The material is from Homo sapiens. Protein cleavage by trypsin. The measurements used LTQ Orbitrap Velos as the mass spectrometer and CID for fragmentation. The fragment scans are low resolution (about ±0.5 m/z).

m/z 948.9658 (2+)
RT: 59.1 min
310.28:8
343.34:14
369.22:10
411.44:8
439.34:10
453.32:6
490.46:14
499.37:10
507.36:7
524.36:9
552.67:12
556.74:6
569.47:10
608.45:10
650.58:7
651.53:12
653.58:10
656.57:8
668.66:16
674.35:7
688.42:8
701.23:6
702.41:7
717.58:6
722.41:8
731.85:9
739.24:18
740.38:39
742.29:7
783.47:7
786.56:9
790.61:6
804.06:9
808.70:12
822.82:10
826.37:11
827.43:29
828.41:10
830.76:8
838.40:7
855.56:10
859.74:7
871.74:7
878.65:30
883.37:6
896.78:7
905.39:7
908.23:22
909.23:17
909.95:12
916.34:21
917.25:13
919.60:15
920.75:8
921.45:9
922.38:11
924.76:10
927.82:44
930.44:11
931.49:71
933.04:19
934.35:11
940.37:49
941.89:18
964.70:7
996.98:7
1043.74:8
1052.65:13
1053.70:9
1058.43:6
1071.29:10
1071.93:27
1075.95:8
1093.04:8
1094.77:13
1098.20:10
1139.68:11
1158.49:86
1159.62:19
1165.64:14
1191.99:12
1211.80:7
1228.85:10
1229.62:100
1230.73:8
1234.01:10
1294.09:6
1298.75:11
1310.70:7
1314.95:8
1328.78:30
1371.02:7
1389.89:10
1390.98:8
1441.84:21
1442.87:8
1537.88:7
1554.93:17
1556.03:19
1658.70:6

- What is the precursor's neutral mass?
  In daltons, 1895.917, from (m/z − 1.00728) × 2.

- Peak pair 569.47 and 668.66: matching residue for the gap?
  Gap: 99.19 | Match: valine (V) | Residue mass: 99.07

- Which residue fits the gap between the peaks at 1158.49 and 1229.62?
  The gap is 71.13, which matches alanine (A), residue mass 71.04.

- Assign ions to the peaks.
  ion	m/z
y4	490.46
y5	653.58
y6	740.38
y7	827.43
y10	1158.49
y11	1229.62
y12	1328.78
y13	1441.84
b5	569.47
b6	668.66
y11-18	1211.80
y12-18	1310.70
b4-17	439.34
b5-17	552.67
b6-18	650.58
b6-17	651.53
b8-18	808.70
b10-18	1052.65
b11-18	1139.68
b13-18	1389.89
y3 or b3	343.34
y14 or b14	1554.93
parent-18^2	940.37
y7 iso1	828.41
y10 iso1	1159.62
y11 iso1	1230.73
b13-18 iso1	1390.98
y13 iso1	1442.87

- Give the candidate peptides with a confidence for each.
    QLTLLVASEDSSYM[+15.9949]PAR - 99%

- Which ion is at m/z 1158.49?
  It is y10 at m/z 1158.49: the last 10 residues (SEDSSYMPAR), charge 1+.

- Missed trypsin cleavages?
  Zero missed sites.